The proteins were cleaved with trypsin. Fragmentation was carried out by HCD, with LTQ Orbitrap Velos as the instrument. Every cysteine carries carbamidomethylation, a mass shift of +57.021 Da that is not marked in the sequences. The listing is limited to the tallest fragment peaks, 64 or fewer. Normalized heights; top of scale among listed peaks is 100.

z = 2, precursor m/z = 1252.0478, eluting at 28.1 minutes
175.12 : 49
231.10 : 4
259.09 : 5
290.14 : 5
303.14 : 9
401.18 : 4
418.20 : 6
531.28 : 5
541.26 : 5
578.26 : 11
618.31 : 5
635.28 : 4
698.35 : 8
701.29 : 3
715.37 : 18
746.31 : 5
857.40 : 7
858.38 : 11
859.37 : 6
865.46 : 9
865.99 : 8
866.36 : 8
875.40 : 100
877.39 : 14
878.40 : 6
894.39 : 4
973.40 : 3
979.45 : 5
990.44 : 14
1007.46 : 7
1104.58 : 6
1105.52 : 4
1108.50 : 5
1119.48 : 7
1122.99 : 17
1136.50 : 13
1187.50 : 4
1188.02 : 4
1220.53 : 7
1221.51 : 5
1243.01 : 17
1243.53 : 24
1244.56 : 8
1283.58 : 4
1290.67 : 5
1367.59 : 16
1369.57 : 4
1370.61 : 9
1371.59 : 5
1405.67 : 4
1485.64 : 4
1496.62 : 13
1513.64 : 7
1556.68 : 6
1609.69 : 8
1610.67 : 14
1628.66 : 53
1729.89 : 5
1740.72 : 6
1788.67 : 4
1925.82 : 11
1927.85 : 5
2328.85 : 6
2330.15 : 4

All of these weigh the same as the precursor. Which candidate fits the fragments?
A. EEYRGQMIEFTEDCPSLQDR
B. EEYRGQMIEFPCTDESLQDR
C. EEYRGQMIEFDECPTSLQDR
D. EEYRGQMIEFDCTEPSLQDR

A
Count the b and y ions that match: 24 for A, 18 for B, 18 for C and 19 for D.

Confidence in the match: 99%
Fragment matches:
* 175.12 = y1
* 290.14 = y2
* 418.20 = y3
* 531.28 = y4
* 618.31 = y5
* 715.37 = y6
* 875.40 = y7
* 990.44 = y8
* 1119.48 = y9
* 1220.53 = y10
* 1367.59 = y11
* 1496.62 = y12
* 1609.69 = y13
* 1925.82 = y16
* 1122.99 = y18²⁺
* 259.09 = b2
* 578.26 = b4
* 635.28 = b5
* 894.39 = b7
* 1007.46 = b8
* 1136.50 = b9
* 1283.58 = b10
* 1513.64 = b12
* 1628.66 = b13
* 401.18 = y3-NH3
* 698.35 = y6-NH3
* 857.40 = y7-H2O
* 858.38 = y7-NH3
* 973.40 = y8-NH3
* 746.31 = b6-NH3
* 1610.67 = b13-H2O
* 231.10 = a2
* 1243.53 = parent-NH3²⁺
* 541.26 = int. PSLQD